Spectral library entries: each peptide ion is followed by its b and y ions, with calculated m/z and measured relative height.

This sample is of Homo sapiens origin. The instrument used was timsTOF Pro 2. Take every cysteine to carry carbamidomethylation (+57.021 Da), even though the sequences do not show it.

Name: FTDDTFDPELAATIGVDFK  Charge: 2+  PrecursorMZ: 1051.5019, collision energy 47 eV
Masse 409.2082 Int. 5527 "y3" / Masse 565.2980 Int. 8511 "y5" / Masse 580.2249 Int. 5527 "b5" / Masse 678.3821 Int. 5967 "y6" / Masse 727.2933 Int. 4473 "b6" /
Masse 779.4298 Int. 6841 "y7" / Masse 842.3203 Int. 6055 "b7" / Masse 850.4669 Int. 6577 "y8" / Masse 921.5040 Int. 2106 "y9" / Masse 1034.5881 Int. 4036 "y10" /
Masse 1068.4156 Int. 2896 "b9" / Masse 1181.4998 Int. 2896 "b10" / Masse 1252.5369 Int. 6230 "b11" / Masse 1260.6835 Int. 10000 "y12" / Masse 1375.7103 Int. 4648 "y13"

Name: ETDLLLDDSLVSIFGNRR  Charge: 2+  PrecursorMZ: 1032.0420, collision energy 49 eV
Masse 346.1245 Int. 7256 "b3" / Masse 459.2086 Int. 8052 "b4" / Masse 572.2926 Int. 5220 "b5" / Masse 649.3528 Int. 5132 "y5" / Masse 849.4689 Int. 3894 "y7" /
Masse 915.4305 Int. 6724 "b8" / Masse 1148.6534 Int. 10000 "y10" / Masse 1378.7074 Int. 797 "y12"

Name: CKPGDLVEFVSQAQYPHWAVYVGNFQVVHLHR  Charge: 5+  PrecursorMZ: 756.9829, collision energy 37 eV
Masse 312.1779 Int. 6274 "y2" / Masse 331.1983 Int. 9033 "y5++" / Masse 425.2619 Int. 4897 "y3" / Masse 450.2182 Int. 10000 "b8++" / Masse 523.7524 Int. 7588 "b9++" /
Masse 558.2341 Int. 5312 "b5" / Masse 562.3209 Int. 2345 "y4" / Masse 573.2866 Int. 6343 "b10++" / Masse 575.3174 Int. 8071 "y9++" / Masse 603.8282 Int. 5654 "y10++" /
Masse 653.3624 Int. 5864 "y11++" / Masse 661.3893 Int. 3723 "y5" / Masse 671.3181 Int. 4070 "b6" / Masse 734.8940 Int. 7173 "y12++" / Masse 760.4576 Int. 3035 "y6" /
Masse 770.3865 Int. 2551 "b7" / Masse 819.9468 Int. 6343 "y14++" / Masse 888.5162 Int. 5239 "y7" / Masse 899.4291 Int. 2620 "b8" / Masse 912.9865 Int. 8276 "y15++" /
Masse 981.5159 Int. 5586 "y16++" / Masse 1030.0422 Int. 6968 "y17++" / Masse 1046.4976 Int. 5933 "b9" / Masse 1149.6276 Int. 4622 "y9" / Masse 1175.6033 Int. 5518 "y19++" /
Masse 1206.6490 Int. 4966 "y10"

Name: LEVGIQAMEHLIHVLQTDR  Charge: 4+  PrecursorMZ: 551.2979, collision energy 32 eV
Masse 243.1339 Int. 5483 "b2" / Masse 290.1459 Int. 4355 "y2" / Masse 316.6718 Int. 484 "y5++" / Masse 399.2238 Int. 2581 "b4" / Masse 519.2521 Int. 4087 "y4" /
Masse 547.8195 Int. 9302 "y9++" / Masse 632.3362 Int. 8066 "y5" / Masse 640.3665 Int. 1129 "b6" / Masse 680.8702 Int. 4839 "y11++" / Masse 731.4046 Int. 4678 "y6" /
Masse 746.3904 Int. 6182 "y12++" / Masse 781.9090 Int. 6343 "y13++" / Masse 845.9383 Int. 10000 "y14++" / Masse 868.4636 Int. 7041 "y7" / Masse 930.9911 Int. 3386 "y16++" /
Masse 981.5476 Int. 484 "y8" / Masse 1094.6317 Int. 3708 "y9" / Masse 1108.5455 Int. 3926 "b10" / Masse 1231.6906 Int. 968 "y10" / Masse 1360.7332 Int. 3333 "y11"

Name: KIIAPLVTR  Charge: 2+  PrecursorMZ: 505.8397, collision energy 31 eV
Masse 242.1863 Int. 3691 "b2" / Masse 355.2704 Int. 2739 "b3" / Masse 375.2350 Int. 4880 "y3" / Masse 426.3075 Int. 3770 "b4" / Masse 585.3719 Int. 3452 "y5" /
Masse 656.4090 Int. 2856 "y6" / Masse 735.5127 Int. 2817 "b7" / Masse 769.4930 Int. 10000 "y7" / Masse 882.5771 Int. 2539 "y8"

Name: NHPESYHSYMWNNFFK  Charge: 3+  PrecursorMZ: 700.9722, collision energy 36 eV
Masse 252.1091 Int. 8345 "b2" / Masse 294.1812 Int. 6904 "y2" / Masse 433.1830 Int. 7412 "b7++" / Masse 476.6990 Int. 7412 "b8++" / Masse 478.2045 Int. 3093 "b4" /
Masse 555.2925 Int. 10000 "y4" / Masse 558.2307 Int. 3093 "b9++" / Masse 565.2365 Int. 4460 "b5" / Masse 623.7509 Int. 7124 "b10++" / Masse 669.3355 Int. 3237 "y5" /
Masse 687.3084 Int. 7412 "y10++" / Masse 716.7906 Int. 5469 "b11++" / Masse 728.2998 Int. 2446 "b6" / Masse 855.4148 Int. 4749 "y6" / Masse 865.3588 Int. 5254 "b7" /
Masse 876.8774 Int. 648 "y13++" / Masse 925.4037 Int. 6548 "y14++" / Masse 952.3907 Int. 2374 "b8" / Masse 986.4553 Int. 1583 "y7" / Masse 993.9332 Int. 7412 "y15++" /
Masse 1149.5186 Int. 2014 "y8" / Masse 1236.5507 Int. 5181 "y9"

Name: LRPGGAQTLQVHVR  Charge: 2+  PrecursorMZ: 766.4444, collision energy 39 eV
Masse 481.2881 Int. 8462 "b5" / Masse 781.4315 Int. 10000 "b8" / Masse 894.5156 Int. 4614 "b9" / Masse 980.5636 Int. 2019 "y8" / Masse 1121.6426 Int. 5674 "b11" /
Masse 1262.6964 Int. 4614 "y12" / Masse 1357.7699 Int. 2500 "b13"

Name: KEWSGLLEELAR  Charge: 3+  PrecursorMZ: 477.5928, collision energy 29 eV
Masse 246.1561 Int. 3689 "y2" / Masse 258.1448 Int. 4131 "b2" / Masse 359.2401 Int. 3325 "y3" / Masse 365.7083 Int. 3064 "y6++" / Masse 422.2504 Int. 1818 "y7++" /
Masse 444.2242 Int. 2649 "b3" / Masse 488.2827 Int. 8364 "y4" / Masse 531.2562 Int. 1247 "b4" / Masse 588.2776 Int. 6392 "b5" / Masse 617.3253 Int. 10000 "y5" /
Masse 701.3617 Int. 8882 "b6" / Masse 730.4094 Int. 6050 "y6" / Masse 814.4457 Int. 1714 "b7" / Masse 943.4883 Int. 1559 "b8" / Masse 987.5469 Int. 909 "y9" /
Masse 1072.5310 Int. 1506 "b9"

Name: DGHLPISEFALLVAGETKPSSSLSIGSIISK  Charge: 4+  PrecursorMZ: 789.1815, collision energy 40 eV
Masse 423.1987 Int. 4495 "b4" / Masse 459.2870 Int. 5449 "y9++" / Masse 498.7429 Int. 8091 "b9++" / Masse 520.2514 Int. 3933 "b5" / Masse 534.2615 Int. 5957 "b10++" /
Masse 590.8035 Int. 4663 "b11++" / Masse 633.3355 Int. 5337 "b6" / Masse 638.3614 Int. 5171 "y13++" / Masse 647.3455 Int. 5059 "b12++" / Masse 696.8797 Int. 1798 "b13++" /
Masse 717.4505 Int. 2754 "y7" / Masse 732.3983 Int. 2247 "b14++" / Masse 752.9327 Int. 3652 "y15++" / Masse 804.4825 Int. 1124 "y8" / Masse 817.4540 Int. 3315 "y16++" /
Masse 845.9647 Int. 10000 "y17++" / Masse 849.4101 Int. 2472 "b8" / Masse 881.4833 Int. 5674 "y18++" / Masse 931.0175 Int. 3821 "y19++" / Masse 987.5595 Int. 2866 "y20++" /
Masse 996.4785 Int. 6968 "b9" / Masse 1067.5156 Int. 4214 "b10" / Masse 1075.5601 Int. 2360 "b21++" / Masse 1091.6306 Int. 3821 "y11" / Masse 1175.6180 Int. 4495 "b23++" /
Masse 1180.5997 Int. 2754 "b11" / Masse 1275.6761 Int. 2079 "b25++" / Masse 1275.7155 Int. 4158 "y13"

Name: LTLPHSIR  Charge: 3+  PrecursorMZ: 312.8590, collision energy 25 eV
Masse 256.6506 Int. 5991 "y4++" / Masse 288.2030 Int. 6099 "y2" / Masse 305.1770 Int. 5605 "y5++" / Masse 375.2350 Int. 8955 "y3" / Masse 512.2939 Int. 8462 "y4" /
Masse 609.3467 Int. 10000 "y5" / Masse 722.4308 Int. 494 "y6"